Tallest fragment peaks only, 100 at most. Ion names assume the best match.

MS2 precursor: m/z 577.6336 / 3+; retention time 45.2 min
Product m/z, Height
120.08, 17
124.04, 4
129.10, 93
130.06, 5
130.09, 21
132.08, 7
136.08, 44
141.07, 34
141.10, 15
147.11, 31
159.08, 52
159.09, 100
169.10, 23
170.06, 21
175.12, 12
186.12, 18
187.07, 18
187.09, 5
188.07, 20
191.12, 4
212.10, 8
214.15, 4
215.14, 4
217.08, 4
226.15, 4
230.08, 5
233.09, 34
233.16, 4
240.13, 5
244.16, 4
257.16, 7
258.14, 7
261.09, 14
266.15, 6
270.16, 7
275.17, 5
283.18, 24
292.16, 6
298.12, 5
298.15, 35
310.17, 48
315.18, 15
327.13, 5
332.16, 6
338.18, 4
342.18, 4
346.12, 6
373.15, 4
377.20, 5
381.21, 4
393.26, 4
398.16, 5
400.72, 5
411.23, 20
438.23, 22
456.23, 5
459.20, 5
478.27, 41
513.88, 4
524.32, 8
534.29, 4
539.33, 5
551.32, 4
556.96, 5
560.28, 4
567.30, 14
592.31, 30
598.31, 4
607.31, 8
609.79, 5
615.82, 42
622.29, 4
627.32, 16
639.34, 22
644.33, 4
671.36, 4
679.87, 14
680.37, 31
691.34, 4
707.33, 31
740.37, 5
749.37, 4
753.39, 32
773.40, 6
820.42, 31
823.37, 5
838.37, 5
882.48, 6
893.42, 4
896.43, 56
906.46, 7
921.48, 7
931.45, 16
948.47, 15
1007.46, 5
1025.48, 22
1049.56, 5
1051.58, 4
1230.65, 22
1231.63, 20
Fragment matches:
147.11: y1 +K
310.17: y2 +Y
381.21: y3 +A
478.27: y4 +P
592.31: y5 +N
707.33: y6 +D
820.42: y7 +I
948.47: y8 +Q
567.30: y9²⁺ +K(cam)
1230.65: y10 +P
615.82: y10²⁺
679.87: y11²⁺ +K
187.07: b2 +GE
373.15: b3 +W
456.23: b7²⁺
627.32: b10²⁺ +IDN
129.10: y1-H2O
130.09: y1-NH3
292.16: y2-H2O
931.45: y8-NH3
607.31: y10-NH3²⁺
671.36: y11-NH3²⁺
159.08: a2
141.10: internal-PA-CO
169.10: internal-PA
212.10: internal-NP
226.15: internal-KP
230.08: internal-DN
283.18: internal-PK(cam)
315.18: internal-WK
327.13: internal-DNP
332.16: internal-PAY
398.16: internal-DNPA
411.23: internal-PK(cam)Q
524.32: internal-PK(cam)QI
539.33: internal-KPK(cam)Q
639.34: internal-PK(cam)QID
753.39: internal-PK(cam)QIDN
136.08: Y immonium
159.09: W immonium
Top hit: GEWKPK(cam)QIDNPAYK (prob. 0.90)
Modifications: carbamidomethylation on K6; Elemental formula: C79H119N21O23; Calculated monoisotopic mass: 1729.8788 Da; Precursor mass error: +0.1 ppm; Intensity explained: 61%; Bonds covered: 12 of 13; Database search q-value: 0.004; Organism: Mytilus edulis; Precursor neutral mass: 1729.879 Da; Order not shown by the fragments: G1-E2

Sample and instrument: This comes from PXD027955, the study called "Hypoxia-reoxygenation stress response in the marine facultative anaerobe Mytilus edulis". Source species: Mytilus edulis. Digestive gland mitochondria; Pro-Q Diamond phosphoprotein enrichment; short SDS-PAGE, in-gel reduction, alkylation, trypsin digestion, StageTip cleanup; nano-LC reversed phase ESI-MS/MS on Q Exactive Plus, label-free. The sample: material: digestive gland mitochondria; extract: phosphoprotein enrichment; treatment: normoxic control. The sample was digested using trypsin.